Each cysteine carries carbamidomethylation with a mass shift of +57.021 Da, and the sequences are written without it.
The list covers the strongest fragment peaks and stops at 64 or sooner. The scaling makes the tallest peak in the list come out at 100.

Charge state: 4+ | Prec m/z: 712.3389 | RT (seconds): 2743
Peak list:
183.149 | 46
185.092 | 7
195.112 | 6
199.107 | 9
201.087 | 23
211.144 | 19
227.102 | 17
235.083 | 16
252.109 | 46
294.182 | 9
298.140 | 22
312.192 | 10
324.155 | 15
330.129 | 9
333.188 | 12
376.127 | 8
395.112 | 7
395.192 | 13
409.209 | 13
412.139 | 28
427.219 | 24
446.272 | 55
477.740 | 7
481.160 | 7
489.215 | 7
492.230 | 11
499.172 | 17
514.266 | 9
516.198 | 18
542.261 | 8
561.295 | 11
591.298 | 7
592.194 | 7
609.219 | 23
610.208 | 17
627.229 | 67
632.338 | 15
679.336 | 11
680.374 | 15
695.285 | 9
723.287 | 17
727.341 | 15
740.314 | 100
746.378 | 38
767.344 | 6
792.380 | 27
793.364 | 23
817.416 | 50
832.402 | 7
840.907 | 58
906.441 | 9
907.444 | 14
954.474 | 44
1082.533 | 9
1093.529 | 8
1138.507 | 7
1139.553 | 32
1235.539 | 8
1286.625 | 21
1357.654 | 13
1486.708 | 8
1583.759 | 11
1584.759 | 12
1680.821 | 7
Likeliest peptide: NHCSQLPITDPPEAFGQHANADIASR - 0.99
Modifications: only the fixed ones
Molecular formula: C120H184N38O41S
Precursor error: +2.2 ppm
Bonds covered: 19 of 25
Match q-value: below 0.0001
Species: Leishmania mexicana
Neutral mass: 2845.326 Da
What each peak is: 333.188 y3 | 446.272 y4 | 561.295 y5 | 632.338 y6 | 746.378 y7 | 817.416 y8 | 409.209 y8^2+ | 954.474 y9 | 477.740 y9^2+ | 1082.533 y10 | 1139.553 y11 | 1286.625 y12 | 1357.654 y13 | 679.336 y13^2+ | 1486.708 y14 | 1583.759 y15 | 792.380 y15^2+ | 1680.821 y16 | 840.907 y16^2+ | 252.109 b2 | 412.139 b3 | 499.172 b4 | 627.229 b5 | 740.314 b6 | 832.402 y16-NH3^2+ | 235.083 b2-NH3 | 395.112 b3-NH3 | 481.160 b4-H2O | 609.219 b5-H2O | 610.208 b5-NH3 | 723.287 b6-NH3 | 183.149 internal-LP-CO | 195.112 internal-PP | 199.107 internal-PE-CO | 211.144 internal-LP | 227.102 internal-PE | 294.182 internal-PIT-H2O | 298.140 internal-PEA | 312.192 internal-PIT | 324.155 internal-PPE | 376.127 internal-CSQ | 395.192 internal-PPEA | 427.219 internal-PITD | 489.215 internal-CSQL | 542.261 internal-PPEAF | 1584.759 y15 M+1
Looks chimeric with: AEEWLSDVSEEK (2+, m/z 711.33): 201.087 b2 | 330.129 b3 | 492.230 y4 | 591.298 y5 | 906.441 y8

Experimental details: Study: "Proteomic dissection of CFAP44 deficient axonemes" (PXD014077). Derived from Leishmania mexicana MHOM/GT/2001/U1103. Sample details: strain: MHOM/GT/2001/U1103 Cas9 T7; material: flagellar skeletons (axonemes) of promastigotes; genotype: parental (Cas9 T7); extract: detergent- and salt-insoluble flagellar skeleton fraction. The enzyme used for digestion was trypsin. Note that the data were acquired on Q Exactive with HCD fragmentation.